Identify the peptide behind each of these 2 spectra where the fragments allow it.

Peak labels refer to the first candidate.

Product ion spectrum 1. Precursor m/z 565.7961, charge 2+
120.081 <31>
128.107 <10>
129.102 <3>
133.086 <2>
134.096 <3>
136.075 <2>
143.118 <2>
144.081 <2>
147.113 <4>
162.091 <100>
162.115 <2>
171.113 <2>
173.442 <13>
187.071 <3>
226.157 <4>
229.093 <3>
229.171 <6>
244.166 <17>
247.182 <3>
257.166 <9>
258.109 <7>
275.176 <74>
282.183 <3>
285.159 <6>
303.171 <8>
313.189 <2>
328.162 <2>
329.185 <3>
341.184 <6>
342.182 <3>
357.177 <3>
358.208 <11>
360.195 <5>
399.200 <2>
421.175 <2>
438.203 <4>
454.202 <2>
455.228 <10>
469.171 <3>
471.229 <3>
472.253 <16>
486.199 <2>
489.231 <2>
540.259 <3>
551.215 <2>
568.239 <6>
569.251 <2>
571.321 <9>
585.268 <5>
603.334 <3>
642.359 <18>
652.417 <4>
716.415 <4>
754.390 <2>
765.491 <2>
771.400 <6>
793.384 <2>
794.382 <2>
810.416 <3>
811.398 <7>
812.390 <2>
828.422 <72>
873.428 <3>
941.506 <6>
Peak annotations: [(147.113, "y1 +K"), (244.166, "y2 +P"), (358.208, "y3 +N"), (472.253, "y4 +N"), (571.321, "y5 +V"), (642.359, "y6 +A"), (771.400, "y7 +E"), (828.422, "y8 +G"), (941.506, "y9 +I"), (303.171, "b2 +[+42.0106]-FI"), (360.195, "b3 +G"), (489.231, "b4 +E"), (129.102, "y1-18"), (226.157, "y2-18"), (341.184, "y3-17"), (455.228, "y4-17"), (810.416, "y8-18"), (811.398, "y8-17"), (285.159, "b2-18"), (342.182, "b3-18"), (471.229, "b4-18"), (162.091, "a1"), (275.176, "a2"), (143.118, "internal-IG-28"), (171.113, "internal-IG"), (187.071, "internal-GE"), (229.093, "internal-NN"), (258.109, "internal-GEA"), (328.162, "internal-VNN"), (357.177, "internal-GEAV"), (399.200, "internal-AVNN"), (120.081, "immonium F")]
Hits:
* [+42.0106]-FIGEAVNNPK (moderate, 75%)
Observed mass: 1129.578 Da

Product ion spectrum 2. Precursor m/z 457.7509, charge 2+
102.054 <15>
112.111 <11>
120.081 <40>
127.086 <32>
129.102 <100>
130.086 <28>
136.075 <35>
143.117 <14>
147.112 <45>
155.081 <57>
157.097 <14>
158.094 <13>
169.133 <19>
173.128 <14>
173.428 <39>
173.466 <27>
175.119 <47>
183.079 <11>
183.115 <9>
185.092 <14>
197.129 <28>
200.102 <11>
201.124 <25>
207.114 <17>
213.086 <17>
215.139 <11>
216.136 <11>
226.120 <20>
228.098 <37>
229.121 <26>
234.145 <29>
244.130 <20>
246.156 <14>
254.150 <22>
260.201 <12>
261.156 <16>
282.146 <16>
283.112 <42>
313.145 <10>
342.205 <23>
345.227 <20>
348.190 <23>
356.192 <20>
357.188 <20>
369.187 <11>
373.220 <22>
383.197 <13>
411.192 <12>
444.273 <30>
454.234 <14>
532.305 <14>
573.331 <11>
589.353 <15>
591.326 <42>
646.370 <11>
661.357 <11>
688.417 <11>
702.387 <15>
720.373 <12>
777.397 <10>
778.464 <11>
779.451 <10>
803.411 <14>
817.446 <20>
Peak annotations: [(147.112, "y1 +K"), (261.156, "y2 +N"), (348.190, "y3 +S"), (532.305, "y5 +AI"), (661.357, "y6 +E"), (817.446, "y8 +GV"), (155.081, "b2 +PG"), (254.150, "b3 +V"), (383.197, "b4 +E"), (454.234, "b5 +A"), (129.102, "y1-18"), (130.086, "y1-17"), (244.130, "y2-17"), (127.086, "a2"), (102.054, "immonium E")]
Hits:
* PGVEAISNK (very strong, 99%)
Mods: none | Source protein: Phosphoglycerate kinase (pgk, Q8RFN7) | Taxon: Fusobacterium nucleatum | Observed mass: 913.487 Da

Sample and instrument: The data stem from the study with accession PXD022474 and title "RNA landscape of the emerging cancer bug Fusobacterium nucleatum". This sample is of Fusobacterium nucleatum subsp. nucleatum ATCC 23726 origin. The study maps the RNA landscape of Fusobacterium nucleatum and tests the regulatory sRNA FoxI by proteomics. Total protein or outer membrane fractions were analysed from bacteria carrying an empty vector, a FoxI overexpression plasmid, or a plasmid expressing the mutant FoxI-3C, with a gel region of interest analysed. Peptides were generated by digestion with trypsin. Fragmentation was carried out by HCD, with Orbitrap Fusion as the instrument.